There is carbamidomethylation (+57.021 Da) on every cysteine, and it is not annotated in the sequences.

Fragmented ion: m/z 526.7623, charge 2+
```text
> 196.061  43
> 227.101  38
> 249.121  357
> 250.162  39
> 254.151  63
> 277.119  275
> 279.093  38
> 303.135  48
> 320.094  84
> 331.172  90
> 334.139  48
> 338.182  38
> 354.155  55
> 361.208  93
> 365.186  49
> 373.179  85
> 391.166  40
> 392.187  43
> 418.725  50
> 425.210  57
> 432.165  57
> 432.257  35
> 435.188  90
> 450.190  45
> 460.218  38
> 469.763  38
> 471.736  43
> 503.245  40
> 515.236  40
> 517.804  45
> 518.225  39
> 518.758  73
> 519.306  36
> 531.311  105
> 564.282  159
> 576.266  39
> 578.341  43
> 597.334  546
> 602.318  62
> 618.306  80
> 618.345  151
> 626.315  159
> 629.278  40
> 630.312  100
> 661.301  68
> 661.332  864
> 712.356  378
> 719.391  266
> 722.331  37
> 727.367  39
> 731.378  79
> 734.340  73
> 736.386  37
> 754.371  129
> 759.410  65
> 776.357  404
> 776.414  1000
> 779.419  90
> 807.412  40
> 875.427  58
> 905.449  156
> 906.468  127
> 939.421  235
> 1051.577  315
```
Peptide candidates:
1. IYDPELM(ox)R (probable)
Formula: C46H73N11O15S
Backbone bonds with an ion: 4 of 7
Source protein: Leu/Val/Ile amino-acid permease (BAP2, P38084)
Position in protein: 578-585
Protein's organism: Saccharomyces cerevisiae
Peaks accounted for: 564.282 y4 | 661.332 y5 | 331.172 y5(2+) | 776.357 y6 | 939.421 y7 | 392.187 b3 | 597.334 y5-64 | 875.427 y7-64

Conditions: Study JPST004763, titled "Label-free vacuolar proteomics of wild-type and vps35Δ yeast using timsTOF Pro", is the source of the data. In terms of species, the sample is from Saccharomyces cerevisiae. Sample details: strain: BY4741; material: isolated vacuoles; genotype: vps35 deletion; time: stationary phase. Cleavage enzyme: trypsin. Instrument: timsTOF Pro.